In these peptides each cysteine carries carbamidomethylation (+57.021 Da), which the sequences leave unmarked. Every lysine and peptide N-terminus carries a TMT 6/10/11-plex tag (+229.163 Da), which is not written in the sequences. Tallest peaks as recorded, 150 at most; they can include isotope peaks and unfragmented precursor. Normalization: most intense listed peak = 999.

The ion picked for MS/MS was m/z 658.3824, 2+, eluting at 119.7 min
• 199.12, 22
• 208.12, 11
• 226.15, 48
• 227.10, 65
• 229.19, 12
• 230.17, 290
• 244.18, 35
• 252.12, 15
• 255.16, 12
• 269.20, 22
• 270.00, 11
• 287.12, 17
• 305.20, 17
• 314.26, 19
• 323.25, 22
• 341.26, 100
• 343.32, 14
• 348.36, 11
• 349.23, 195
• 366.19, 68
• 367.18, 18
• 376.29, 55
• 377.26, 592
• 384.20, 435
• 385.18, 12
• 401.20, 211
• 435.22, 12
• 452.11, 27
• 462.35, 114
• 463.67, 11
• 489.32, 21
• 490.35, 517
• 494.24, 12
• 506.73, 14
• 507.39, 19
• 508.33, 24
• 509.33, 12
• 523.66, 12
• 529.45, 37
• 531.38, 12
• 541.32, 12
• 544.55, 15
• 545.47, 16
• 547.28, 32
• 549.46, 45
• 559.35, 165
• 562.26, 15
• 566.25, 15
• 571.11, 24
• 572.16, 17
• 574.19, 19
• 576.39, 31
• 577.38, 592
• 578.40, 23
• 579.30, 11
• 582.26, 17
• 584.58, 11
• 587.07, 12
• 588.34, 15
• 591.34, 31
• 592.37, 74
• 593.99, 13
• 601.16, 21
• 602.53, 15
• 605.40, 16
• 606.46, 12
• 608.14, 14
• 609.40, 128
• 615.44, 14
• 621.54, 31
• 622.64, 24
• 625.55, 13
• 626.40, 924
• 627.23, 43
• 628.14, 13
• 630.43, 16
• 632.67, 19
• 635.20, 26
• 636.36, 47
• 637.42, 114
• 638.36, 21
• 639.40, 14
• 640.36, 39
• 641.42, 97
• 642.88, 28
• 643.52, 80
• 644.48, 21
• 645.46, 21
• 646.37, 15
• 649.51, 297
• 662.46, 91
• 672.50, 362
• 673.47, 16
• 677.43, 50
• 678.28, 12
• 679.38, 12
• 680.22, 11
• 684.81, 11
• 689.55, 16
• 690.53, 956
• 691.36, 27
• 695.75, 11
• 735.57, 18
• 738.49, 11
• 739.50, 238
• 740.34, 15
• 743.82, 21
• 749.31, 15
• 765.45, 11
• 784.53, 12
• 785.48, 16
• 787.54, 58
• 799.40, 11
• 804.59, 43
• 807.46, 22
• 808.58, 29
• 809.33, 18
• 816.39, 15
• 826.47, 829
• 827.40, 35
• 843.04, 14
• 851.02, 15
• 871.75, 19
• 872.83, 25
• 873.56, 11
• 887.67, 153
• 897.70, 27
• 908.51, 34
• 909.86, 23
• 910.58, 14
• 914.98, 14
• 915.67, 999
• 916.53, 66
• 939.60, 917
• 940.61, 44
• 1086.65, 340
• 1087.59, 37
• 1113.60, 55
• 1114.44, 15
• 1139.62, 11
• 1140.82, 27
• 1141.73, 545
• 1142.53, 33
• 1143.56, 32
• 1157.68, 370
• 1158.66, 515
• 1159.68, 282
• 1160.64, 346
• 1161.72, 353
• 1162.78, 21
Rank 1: FLSLPQPER
Assignment confidence: 0.99
Modifications: only the fixed ones
Formula: C58[13C]4H99N14[15N]O16
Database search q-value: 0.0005
Stretches of unproven order: P7-E8
Peak labels: a(1) (349.23), b(1) (377.26), y(3) (401.20), a(2) (462.35), b(2) (490.35), y(4) (529.45), a(3) (549.46), b(3)-H2O (559.35), b(3) (577.38), b(3)+i (578.40), y(5)-NH3 (609.40), y(5) (626.40), y(5)+i (627.23), parent-H2O²⁺ (649.51), a(4) (662.46), b(4)-H2O (672.50), b(4)-H2O+i (673.47), b(4) (690.53), b(4)+i (691.36), y(6) (739.50), y(6)+i (740.34), b(5) (787.54), y(7)-H2O (808.58), y(7) (826.47), y(7)+i (827.40), a(6) (887.67), b(6) (915.67), b(6)+i (916.53), y(8) (939.60), y(8)+i (940.61), b(8) (1141.73)

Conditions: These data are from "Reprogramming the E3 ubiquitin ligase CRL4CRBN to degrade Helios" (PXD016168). Organism of origin: Homo sapiens. Experimental condition: run type: fraction series; strain: Jurkat; material: cells; health: T-cell acute lymphoblastic leukemia cell line; time: 4 hours; tmt channels: vehicle (DMSO) x3, ALV1 1 µM, ALV2 1 µM; fraction: 22. The peptides result from digestion with trypsin. Instrument used: Orbitrap Fusion Lumos. Fragmentation used: CID. MS2 resolution: low (0.5 m/z tolerance).